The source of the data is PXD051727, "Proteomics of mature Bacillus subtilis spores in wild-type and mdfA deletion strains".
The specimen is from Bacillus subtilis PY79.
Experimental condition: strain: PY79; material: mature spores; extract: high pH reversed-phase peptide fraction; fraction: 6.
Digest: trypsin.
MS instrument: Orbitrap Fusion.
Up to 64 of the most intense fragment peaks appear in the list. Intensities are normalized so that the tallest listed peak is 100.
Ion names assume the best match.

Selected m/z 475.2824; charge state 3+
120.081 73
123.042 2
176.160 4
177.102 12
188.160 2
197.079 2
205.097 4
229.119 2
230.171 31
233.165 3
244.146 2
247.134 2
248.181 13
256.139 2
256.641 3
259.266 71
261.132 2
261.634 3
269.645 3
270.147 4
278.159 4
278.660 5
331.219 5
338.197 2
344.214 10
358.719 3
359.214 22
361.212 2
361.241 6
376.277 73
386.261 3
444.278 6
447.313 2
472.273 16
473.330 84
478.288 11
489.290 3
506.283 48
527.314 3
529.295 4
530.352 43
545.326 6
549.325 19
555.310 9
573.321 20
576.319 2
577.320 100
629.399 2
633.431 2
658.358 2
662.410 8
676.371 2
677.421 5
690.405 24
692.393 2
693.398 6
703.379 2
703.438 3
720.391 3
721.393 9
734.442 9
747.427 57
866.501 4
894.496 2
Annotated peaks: Imm-F (120.08) | int GF-CO (177.10) | int GF (205.10) | intact tag (230.17) | a1 (331.22) | b1 (359.21) | y1 (376.28) | y2 (473.33) | a2 (478.29) | b2 (506.28) | y3 (530.35) | a3 (549.33) | b3 (577.32) | a4 (662.41) | y4 (677.42) | b4 (690.41) | y5 (734.44) | b5 (747.43) | a6 (866.50) | b6 (894.50)
Peptide matches:
  (tmt)-EFAIGFGPK(tmt), probability 99%
Modifications: a TMT 6/10/11-plex tag on the N-terminus and a TMT 6/10/11-plex tag on K9
Theoretical neutral mass: 1422.8277 Da
Protein: Regulator of sigma-W protease RasP (rasP, O31754)
Location: 37-45
Protein's organism: Bacillus subtilis
Order not shown by the fragments: none